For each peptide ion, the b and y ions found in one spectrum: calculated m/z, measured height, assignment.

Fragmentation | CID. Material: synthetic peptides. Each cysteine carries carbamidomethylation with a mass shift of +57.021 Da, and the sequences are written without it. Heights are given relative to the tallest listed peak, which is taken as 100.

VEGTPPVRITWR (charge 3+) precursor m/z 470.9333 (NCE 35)
175.119	1	y1
181.103	1	y2 2+
229.118	79	b2
286.140	4	b3
288.169	1	y4 2+
361.198	1	y2
366.219	1	y5 2+
387.187	17	b4
415.753	1	y6 2+
462.246	4	y3
464.280	4	y7 2+
475.277	1	b9 2+
512.806	80	y8 2+
525.801	1	b10 2+
563.330	8	y9 2+
575.330	1	y4
581.293	1	b6
618.840	1	b11 2+
656.362	100	y11 2+
680.361	1	b7
731.431	1	y5
830.500	1	y6
836.462	1	b8
927.552	1	y7
1050.594	1	b10

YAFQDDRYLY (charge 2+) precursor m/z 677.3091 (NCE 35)
235.108	6	b2
295.165	10	y2
365.182	1	y5 2+
382.176	7	b3
458.229	2	y3
486.725	1	y7 2+
510.235	6	b4
530.230	30	b8 2+
560.259	39	y8 2+
586.772	100	b9 2+
595.777	3	y9 2+
614.330	5	y4
625.262	7	b5
729.357	10	y5
740.289	2	b6
844.384	24	y6
896.390	14	b7
972.442	17	y7
1059.453	41	b8
1119.510	15	y8
1172.537	39	b9
1190.548	2	y9

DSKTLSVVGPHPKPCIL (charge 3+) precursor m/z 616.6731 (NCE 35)
203.066	1	b2
245.186	2	y2
273.150	1	b5 2+
331.161	3	b3
364.212	1	y6 2+
366.200	1	b7 2+
405.217	2	y3
415.735	4	b8 2+
432.209	8	b4
432.742	8	y7 2+
444.245	4	b9 2+
481.268	5	y8 2+
502.269	10	y4
509.779	6	y9 2+
545.293	5	b5
559.313	9	y10 2+
561.301	11	b11 2+
608.847	6	y11 2+
609.828	2	b12 2+
630.364	2	y5
632.325	3	b6
652.363	25	y12 2+
673.875	10	b13 2+
708.905	41	y13 2+
722.401	2	b14 2+
727.417	20	y6
731.393	10	b7
759.429	100	y14 2+
802.417	10	b15 2+
823.477	10	y15 2+
830.462	7	b8
858.959	4	b16 2+
864.476	2	y7
887.483	11	b9
961.529	3	y8
984.536	1	b10
1018.550	5	y9
1117.619	1	y10
1121.595	1	b11
1216.687	1	y11
1218.648	1	b12
1303.719	1	y12
1346.743	1	b13
1416.803	1	y13
1603.826	1	b15